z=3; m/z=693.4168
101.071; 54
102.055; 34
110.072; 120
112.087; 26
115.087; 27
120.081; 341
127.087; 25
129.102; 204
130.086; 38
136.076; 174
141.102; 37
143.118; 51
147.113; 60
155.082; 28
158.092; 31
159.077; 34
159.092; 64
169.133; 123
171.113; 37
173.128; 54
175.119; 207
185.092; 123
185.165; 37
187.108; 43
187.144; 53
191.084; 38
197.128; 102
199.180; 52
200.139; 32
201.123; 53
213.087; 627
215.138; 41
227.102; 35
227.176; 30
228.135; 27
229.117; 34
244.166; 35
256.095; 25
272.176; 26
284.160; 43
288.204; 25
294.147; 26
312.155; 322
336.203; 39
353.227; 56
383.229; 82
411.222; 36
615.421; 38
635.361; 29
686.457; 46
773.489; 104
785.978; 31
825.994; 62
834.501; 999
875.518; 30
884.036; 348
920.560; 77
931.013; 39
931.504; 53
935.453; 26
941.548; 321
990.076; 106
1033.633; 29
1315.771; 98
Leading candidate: VPDVPVRPGQLFSATLLLR
Conf.: 90%
Modifications: none | Chemical formula: C96H160N26O25 | Calculated mass: 2077.2048 Da | Precursor mass error: +11.4 ppm | Matched intensity: 77% | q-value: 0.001 | Order not shown by the fragments: V6-R7, P8-Q10, T15-L17
Identified fragments: {"imm Q": 101.071, "imm R-NH3": 112.087, "imm F": 120.081, "internal PG-CO": 127.087, "internal PG": 155.082, "y1-NH3+": 158.092, "internal SA": 159.077, "a2+": 169.133, "y1+": 175.119, "internal PD-CO": 185.092, "internal TL-CO": 187.144, "b2+": 197.128, "internal LL-CO": 199.180, "internal PD": 213.087, "internal TL": 215.138, "internal LL": 227.176, "a3+": 284.160, "y2+": 288.204, "b3-H2O+": 294.147, "b3+": 312.155, "internal PVR": 353.227, "a4+": 383.229, "b4+": 411.222, "y5+": 615.421, "internal PVRPGQ": 635.361, "y6+": 686.457, "y7+": 773.489, "y14++": 785.978, "y15-NH3++": 825.994, "y15++": 834.501, "y16-NH3++": 875.518, "y16++": 884.036, "y8+": 920.560, "y17++": 941.548, "y18++": 990.076, "y9+": 1033.633, "y12+": 1315.771}

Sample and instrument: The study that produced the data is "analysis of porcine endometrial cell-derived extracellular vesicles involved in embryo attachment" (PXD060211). Organism of origin: Sus scrofa domesticus. Recorded for this sample: strain: primary endometrial cells; material: extracellular vesicles from cell culture medium; medium: DMEM without fetal bovine serum. The peptides come from proteins digested with trypsin. Instrument = Q Exactive.